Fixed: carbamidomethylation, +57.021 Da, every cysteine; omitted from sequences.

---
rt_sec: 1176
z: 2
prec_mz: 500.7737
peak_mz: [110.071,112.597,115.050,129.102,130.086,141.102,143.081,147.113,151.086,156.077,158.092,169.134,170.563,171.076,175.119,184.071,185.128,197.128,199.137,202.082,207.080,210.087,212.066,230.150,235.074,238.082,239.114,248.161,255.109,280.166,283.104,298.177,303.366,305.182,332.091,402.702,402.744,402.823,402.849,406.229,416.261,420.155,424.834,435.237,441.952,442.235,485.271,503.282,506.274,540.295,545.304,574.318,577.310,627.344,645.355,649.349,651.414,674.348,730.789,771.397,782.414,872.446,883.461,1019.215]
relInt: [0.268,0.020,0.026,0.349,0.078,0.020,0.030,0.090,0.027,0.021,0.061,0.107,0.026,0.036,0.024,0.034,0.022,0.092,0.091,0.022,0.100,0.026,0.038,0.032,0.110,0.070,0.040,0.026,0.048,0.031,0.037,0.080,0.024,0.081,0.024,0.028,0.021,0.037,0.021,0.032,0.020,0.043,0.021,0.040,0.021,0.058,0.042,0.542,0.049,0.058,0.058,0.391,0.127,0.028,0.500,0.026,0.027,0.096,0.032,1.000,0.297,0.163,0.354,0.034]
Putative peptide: KTPEEQLR (confidence 0.99)
PTMs: none | Chemical formula: C42H73N13O15 | Calculated monoisotopic mass: 999.5349 Da | Precursor error: -2.1 ppm | Explained intensity: 23% | Backbone bonds with an ion: 6 of 7 | Protein's organism: Schistosoma mansoni | Measured neutral mass: 999.533 Da
Assigned peaks:
- y1-NH3, 158.092
- y1, 175.119
- b2, 230.150
- y3, 416.261
- y4, 545.304
- y5, 674.348
- y6, 771.397
- y7, 872.446
Probably co-isolated: M[+15.9949]SNAPVTHAAPTGTK (3+, m/z 500.25): y1 147.113, b2 235.074, y2 248.161, y3 305.182, y4 406.229, b4 420.155, y5 503.282, y6 574.318, y7 645.355, y8 782.414, y9 883.461

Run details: The sample was obtained from Schistosoma mansoni. Dissected worm fragments were sonicated, denatured with RapiGest, reduced, alkylated and trypsin-digested; 700 ng of peptides per run were separated over a 90 min gradient on a Q Exactive HF in positive mode with Top16 DDA. Sample details: material: esophageal fragment of adult worm; time: adult, 45 days after mouse infection. The protease used was trypsin. Note that the instrument was Q Exactive HF.